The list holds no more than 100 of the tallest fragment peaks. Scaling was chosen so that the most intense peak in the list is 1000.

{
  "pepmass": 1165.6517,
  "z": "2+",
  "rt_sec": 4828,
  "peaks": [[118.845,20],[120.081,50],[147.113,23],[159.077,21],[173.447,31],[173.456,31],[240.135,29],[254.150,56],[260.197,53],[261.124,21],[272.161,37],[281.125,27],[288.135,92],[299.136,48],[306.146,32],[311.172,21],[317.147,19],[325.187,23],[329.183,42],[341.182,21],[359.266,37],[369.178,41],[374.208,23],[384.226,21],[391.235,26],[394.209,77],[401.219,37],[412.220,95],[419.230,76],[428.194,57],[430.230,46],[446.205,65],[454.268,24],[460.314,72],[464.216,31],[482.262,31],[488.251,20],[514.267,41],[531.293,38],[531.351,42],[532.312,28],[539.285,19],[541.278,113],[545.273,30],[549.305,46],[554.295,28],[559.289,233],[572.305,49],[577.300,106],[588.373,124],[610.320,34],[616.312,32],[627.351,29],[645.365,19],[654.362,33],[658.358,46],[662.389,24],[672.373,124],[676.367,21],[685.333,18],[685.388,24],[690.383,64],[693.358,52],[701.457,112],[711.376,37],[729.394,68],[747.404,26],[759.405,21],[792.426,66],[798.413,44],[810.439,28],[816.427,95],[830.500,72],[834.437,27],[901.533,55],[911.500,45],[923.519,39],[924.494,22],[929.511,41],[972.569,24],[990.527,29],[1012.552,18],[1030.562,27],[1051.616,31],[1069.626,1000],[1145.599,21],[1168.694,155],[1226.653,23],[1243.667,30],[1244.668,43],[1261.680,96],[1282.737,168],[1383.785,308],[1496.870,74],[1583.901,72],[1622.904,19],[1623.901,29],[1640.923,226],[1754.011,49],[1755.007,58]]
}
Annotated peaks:
147.113  y1+ +K
260.197  y2+ +L
359.266  y3+ +V
460.314  y4+ +T
531.351  y5+ +A
588.373  y6+ +G
701.457  y7+ +L
830.500  y8+ +E
901.533  y9+ +A
972.569  y10+ +A
1069.626  y11+ +P
1168.694  y12+ +V
1282.737  y13+ +N
1383.785  y14+ +T
1496.870  y15+ +L
1583.901  y16+ +S
1640.923  y17+ +G
1754.011  y18+ +L
159.077  b2+ +SA
272.161  b3+ +I
329.183  b4+ +G
430.230  b5+ +T
577.300  b6+ +F
690.383  b7+ +L
747.404  b8+ +G
834.437  b9+ +S
1261.680  b13+
1051.616  y11-H2O+
1622.904  y17-H2O+
1623.901  y17-NH3+
254.150  b3-H2O+
311.172  b4-H2O+
412.220  b5-H2O+
559.289  b6-H2O+
672.373  b7-H2O+
729.394  b8-H2O+
816.427  b9-H2O+
929.511  b10-H2O+
1030.562  b11-H2O+
1243.667  b13-H2O+
549.305  a6+
662.389  a7+
240.135  int. PAA
288.135  int. GTF-H2O
306.146  int. GTF
369.178  int. PAAE
419.230  int. IGTF
482.262  int. PAAEL
539.285  int. PAAELG
120.081  imm(F)
1244.668  b13-H2O+ isotope
1755.007  y18+ isotope
Top hit: SAIGTFLGSLTNVPAAELGATVLK 0.99
PTMs: none
Formula: C105H176N26O33
Monoisotopic mass: 2329.2893 Da
Precursor mass error: -0.2 ppm
Intensity explained: 73%
Precursor neutral mass: 2329.289 Da

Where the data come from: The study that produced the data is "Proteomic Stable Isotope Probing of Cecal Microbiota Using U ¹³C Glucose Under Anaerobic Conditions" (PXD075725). Sample details: organism: mouse cecal microbiota; treatment: 100% U-13C glucose labelling; medium: deoxygenated M9 medium with 0.3 g/L sodium thioglycolate; setting: anaerobic incubation. The digesting enzyme was trypsin. Spectra were acquired by HCD fragmentation; the instrument was Orbitrap Fusion Lumos.